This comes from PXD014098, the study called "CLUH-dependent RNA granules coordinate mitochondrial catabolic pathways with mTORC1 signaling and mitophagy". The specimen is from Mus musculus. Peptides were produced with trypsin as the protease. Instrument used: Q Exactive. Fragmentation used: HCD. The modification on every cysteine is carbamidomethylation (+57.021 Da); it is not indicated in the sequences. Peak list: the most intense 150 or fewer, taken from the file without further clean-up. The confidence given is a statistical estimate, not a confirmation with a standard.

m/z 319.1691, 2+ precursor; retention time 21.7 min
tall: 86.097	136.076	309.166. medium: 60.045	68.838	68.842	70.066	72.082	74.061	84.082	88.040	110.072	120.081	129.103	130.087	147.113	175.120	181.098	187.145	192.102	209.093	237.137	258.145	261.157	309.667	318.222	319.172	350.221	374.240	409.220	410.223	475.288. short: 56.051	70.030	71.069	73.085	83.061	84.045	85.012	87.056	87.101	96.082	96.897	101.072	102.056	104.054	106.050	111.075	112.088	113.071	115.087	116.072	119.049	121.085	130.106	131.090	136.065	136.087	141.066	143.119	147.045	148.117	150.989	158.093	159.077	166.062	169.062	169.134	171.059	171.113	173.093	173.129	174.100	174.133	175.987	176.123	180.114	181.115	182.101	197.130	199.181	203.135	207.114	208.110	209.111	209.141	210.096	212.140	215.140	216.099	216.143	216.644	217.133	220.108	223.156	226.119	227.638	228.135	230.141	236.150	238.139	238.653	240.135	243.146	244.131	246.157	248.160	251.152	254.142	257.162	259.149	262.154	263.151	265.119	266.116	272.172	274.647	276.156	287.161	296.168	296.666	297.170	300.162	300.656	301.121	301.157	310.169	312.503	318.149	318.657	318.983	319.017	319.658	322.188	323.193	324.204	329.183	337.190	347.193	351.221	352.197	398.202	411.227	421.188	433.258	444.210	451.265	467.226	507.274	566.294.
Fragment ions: immonium P 70.07, immonium P 13C 71.07, immonium N 87.06, y1 116.07, a3 212.14, b3 240.14, b4 337.19, y4 398.20, y6 566.29
Match: APAPANP 0.65
Neutral mass: 636.324 Da